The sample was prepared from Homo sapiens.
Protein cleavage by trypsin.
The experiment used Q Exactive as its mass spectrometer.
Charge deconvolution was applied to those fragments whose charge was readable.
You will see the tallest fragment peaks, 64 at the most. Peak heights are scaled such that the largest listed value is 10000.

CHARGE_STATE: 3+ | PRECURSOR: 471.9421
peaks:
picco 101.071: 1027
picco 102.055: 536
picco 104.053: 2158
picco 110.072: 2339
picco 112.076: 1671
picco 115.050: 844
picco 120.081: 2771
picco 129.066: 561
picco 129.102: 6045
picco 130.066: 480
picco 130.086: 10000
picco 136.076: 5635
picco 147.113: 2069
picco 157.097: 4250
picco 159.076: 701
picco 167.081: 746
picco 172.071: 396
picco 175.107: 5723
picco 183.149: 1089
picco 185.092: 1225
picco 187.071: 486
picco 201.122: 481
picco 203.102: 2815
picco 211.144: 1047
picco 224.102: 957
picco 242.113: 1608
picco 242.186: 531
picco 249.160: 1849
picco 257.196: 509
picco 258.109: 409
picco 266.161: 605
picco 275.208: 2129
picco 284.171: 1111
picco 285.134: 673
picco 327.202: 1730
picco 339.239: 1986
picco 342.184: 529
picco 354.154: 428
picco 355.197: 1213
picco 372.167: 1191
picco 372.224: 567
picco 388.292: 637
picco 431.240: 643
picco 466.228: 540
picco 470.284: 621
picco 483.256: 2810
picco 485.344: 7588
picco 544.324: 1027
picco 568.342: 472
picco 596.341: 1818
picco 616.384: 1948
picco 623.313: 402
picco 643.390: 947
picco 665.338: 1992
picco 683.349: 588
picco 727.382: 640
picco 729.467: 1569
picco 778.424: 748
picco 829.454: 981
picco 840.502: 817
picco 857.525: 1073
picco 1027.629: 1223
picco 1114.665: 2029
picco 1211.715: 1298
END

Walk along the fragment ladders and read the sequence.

The neutral mass is 1412.804 Da for the 3+ precursor at m/z 471.9421.

In the y series, reading runs from the C-terminus and begins at water plus a proton (19.018):
y1 147.113: +128.095 = K
y2 275.208: +128.095 = K
y3 388.292: +113.084 = L/I
y4 485.344: +97.052 = P
y5 616.384: +131.040 = M
y6 729.467: +113.083 = L/I
y7 857.525: +128.058 = Q
y9 1027.629: +170.104 = tentatively A + V, or G + L/I, order unknown
y10 1114.665: +87.036 = S
y11 1211.715: +97.050 = P
Subtracting the last y ion from MH+: 202.10 = tentatively A + M, or T + T, order unknown

These singly charged ions give only part of the sequence: [gap 202.10]PS[gap 170.104]QLMPLKK. L is written for L/I.

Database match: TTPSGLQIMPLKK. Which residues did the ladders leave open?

TT accounts for the 202.10 gap (calc. 202.095).
GL accounts for the 170.104 gap (calc. 170.106).
Whole peptide: calculated 1412.806 Da, measured 1412.804.

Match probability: 0.99
Marked peaks:
y1-NH3	130.086
y4	485.344
y1-H2O	129.102
a2	175.107
b2	203.102
internal PSGLQ	483.256
imm. M	104.053
y2	275.208
y1	147.113
y10	1114.665
internal PLK	339.239
y5	616.384
internal PSGLQI	596.341
internal PSG	242.113
y6	729.467
y11	1211.715
b2-H2O	185.092
y9	1027.629
internal PSGL	355.197
internal PL-CO	183.149
y7	857.525
internal PL	211.144
imm. Q	101.071
internal PSG-H2O	224.102
y7-NH3	840.502
y3	388.292
y10^3	372.224
internal LK	242.186
internal IMP	342.184
y2-H2O	257.196